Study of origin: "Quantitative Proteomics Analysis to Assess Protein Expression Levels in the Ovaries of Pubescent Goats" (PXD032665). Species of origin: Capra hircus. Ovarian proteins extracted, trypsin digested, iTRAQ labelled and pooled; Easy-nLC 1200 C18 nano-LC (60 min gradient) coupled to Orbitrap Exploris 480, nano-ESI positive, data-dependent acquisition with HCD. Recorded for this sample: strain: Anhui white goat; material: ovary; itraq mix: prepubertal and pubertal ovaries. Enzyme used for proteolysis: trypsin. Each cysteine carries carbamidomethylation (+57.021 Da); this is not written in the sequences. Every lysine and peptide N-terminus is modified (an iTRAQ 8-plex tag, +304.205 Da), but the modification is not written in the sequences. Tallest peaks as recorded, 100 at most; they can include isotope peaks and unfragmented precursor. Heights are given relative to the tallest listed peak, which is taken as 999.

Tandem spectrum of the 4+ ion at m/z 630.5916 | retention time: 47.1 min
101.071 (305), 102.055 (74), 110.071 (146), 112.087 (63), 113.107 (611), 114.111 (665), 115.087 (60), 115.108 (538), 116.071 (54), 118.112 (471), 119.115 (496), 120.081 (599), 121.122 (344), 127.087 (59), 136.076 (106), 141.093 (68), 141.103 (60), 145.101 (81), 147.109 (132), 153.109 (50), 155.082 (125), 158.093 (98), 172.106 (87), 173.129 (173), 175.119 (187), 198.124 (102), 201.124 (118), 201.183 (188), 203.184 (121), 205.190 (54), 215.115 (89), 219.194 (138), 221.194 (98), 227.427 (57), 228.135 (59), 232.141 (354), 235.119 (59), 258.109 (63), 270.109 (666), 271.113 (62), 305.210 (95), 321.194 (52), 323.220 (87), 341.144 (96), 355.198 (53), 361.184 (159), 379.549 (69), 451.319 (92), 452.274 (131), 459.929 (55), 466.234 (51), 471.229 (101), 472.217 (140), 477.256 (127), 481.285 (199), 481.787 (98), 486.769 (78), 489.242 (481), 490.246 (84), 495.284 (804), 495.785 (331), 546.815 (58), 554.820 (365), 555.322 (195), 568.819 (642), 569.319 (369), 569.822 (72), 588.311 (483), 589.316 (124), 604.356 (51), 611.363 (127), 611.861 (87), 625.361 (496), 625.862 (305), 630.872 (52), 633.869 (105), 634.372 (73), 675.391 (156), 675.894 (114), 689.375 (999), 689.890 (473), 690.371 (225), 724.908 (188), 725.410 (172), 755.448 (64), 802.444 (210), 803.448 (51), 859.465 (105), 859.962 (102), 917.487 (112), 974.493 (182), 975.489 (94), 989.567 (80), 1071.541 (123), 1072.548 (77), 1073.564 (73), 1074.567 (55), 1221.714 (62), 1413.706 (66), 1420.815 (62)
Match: FFRPHFLQAPGDLTVQEGR, probability 99%
Mods: only the fixed ones
Precursor error: -0.6 ppm
Cleavages seen: 13 of 18
Neutral mass: 2518.337 Da
Order taken from the database: F1-R3, P4-H5, G11-D12, L13-T14
Annotated peaks: 101.07 -> imm Q | 102.06 -> imm E | 110.07 -> imm H | 112.09 -> imm R-NH3 | 113.11 -> reporter | 114.11 -> reporter | 115.11 -> reporter | 118.11 -> reporter | 119.12 -> reporter | 121.12 -> reporter | 127.09 -> int PG-CO | 155.08 -> int PG | 158.09 -> y1-NH3 | 173.13 -> int TV-CO | 175.12 -> y1 | 201.12 -> int TV | 215.12 -> y2-NH3 | 228.14 -> int VQ | 232.14 -> y2 | 235.12 -> int PH | 258.11 -> int QE | 270.11 -> int PGD | 271.11 -> int PGD 13C | 341.14 -> int APGD | 361.18 -> y3 | 379.55 -> b6+++ | 459.93 -> b8+++ | 471.23 -> y4-H2O | 472.22 -> y4-NH3 | 486.77 -> b5-NH3++ | 489.24 -> y4 | 490.25 -> y4 13C | 495.28 -> b5++ | 495.79 -> b5++ 13C | 568.82 -> b6++ | 569.32 -> b6++ 13C | 569.82 -> b6++ 13C2 | 588.31 -> y5 | 589.32 -> y5 13C | 625.36 -> b7++ | 625.86 -> b7++ 13C | 724.91 -> b9++ | 725.41 -> b9++ 13C | 755.45 -> b3 | 802.44 -> y7 | 803.45 -> y7 13C | 859.47 -> b12++ | 859.96 -> b12++ 13C | 974.49 -> y9 | 975.49 -> y9 13C | 989.57 -> b5 | 1071.54 -> y10 | 1072.55 -> y10 13C